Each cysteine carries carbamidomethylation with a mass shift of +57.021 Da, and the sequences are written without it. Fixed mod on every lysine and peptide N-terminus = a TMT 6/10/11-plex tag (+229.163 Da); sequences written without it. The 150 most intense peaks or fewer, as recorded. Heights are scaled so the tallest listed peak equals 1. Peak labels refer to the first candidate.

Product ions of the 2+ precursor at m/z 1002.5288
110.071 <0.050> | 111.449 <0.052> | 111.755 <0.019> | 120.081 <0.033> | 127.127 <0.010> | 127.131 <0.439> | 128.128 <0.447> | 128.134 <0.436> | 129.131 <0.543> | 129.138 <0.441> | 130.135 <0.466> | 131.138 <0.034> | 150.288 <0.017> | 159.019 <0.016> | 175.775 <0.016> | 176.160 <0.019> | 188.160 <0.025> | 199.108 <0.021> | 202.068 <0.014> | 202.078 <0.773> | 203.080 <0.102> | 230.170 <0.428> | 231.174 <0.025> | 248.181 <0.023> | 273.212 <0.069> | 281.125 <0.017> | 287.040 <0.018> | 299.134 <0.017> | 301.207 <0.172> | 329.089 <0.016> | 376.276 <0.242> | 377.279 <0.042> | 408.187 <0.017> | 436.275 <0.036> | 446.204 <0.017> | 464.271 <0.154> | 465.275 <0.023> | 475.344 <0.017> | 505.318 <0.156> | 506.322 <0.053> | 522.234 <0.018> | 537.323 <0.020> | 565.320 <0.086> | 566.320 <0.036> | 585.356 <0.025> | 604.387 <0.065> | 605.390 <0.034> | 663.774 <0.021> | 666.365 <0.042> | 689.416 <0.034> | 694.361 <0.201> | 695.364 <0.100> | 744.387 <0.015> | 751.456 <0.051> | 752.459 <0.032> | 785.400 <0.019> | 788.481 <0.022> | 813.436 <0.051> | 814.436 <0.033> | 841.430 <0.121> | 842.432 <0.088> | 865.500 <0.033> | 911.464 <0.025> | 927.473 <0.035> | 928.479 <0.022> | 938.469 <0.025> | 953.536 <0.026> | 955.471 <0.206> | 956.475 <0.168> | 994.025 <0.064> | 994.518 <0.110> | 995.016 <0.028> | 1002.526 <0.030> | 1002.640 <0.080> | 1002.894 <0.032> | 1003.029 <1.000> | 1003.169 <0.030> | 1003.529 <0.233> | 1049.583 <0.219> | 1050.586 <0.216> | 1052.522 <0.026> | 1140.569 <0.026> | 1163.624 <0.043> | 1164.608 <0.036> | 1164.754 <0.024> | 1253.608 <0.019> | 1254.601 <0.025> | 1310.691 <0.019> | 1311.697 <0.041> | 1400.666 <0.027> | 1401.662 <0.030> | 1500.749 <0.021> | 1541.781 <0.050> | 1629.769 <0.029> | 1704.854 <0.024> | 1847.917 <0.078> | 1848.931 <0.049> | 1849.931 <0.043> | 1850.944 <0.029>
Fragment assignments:
376.276	y1 +K
505.318	y2 +E
604.387	y3 +V
751.456	y4 +F
865.500	y5 +N
1049.583	y7 +PS
1163.624	y8 +N
1310.691	y9 +F
301.207	b1 +A
464.271	b2 +Y
565.320	b3 +T
694.361	b4 +E
841.430	b5 +F
955.471	b6 +N
1052.522	b7 +P
1253.608	b9 +SN
1400.666	b10 +F
273.212	a1
436.275	a2
537.323	a3
666.365	a4
813.436	a5
927.473	a6
1002.526	precursor++
281.125	internal NPS-H2O
299.134	internal NPS
446.204	internal FNPS
120.081	F immonium
230.170	cleaved tag
127.127	tag reporter
127.131	tag reporter
128.128	tag reporter
128.134	tag reporter
129.131	tag reporter
129.138	tag reporter
130.135	tag reporter
131.138	tag reporter
231.174	cleaved tag iso1
377.279	y1 iso1
465.275	b2 iso1
506.322	y2 iso1
566.320	b3 iso1
605.390	y3 iso1
695.364	b4 iso1
752.459	y4 iso1
814.436	a5 iso1
842.432	b5 iso1
928.479	a6 iso1
956.475	b6 iso1
1050.586	y7 iso1
1254.601	b9 iso1
1401.662	b10 iso1
Sequence: AYTEFNPSNFVEK (99%)
Modifications: only the fixed ones
Intensity explained: 65%
Backbone bonds with an ion: 12 of 12
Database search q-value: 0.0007
Measured neutral mass: 2003.043 Da

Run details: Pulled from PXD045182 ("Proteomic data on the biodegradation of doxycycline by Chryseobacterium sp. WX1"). The sample analysed here came from Chryseobacterium sp. P567. Sample details: strain: WX1; material: cells; time: 24 h; medium: doxycycline degradation medium. The digesting enzyme was trypsin. The instrument in this experiment was Orbitrap Exploris 480; ions were fragmented by HCD.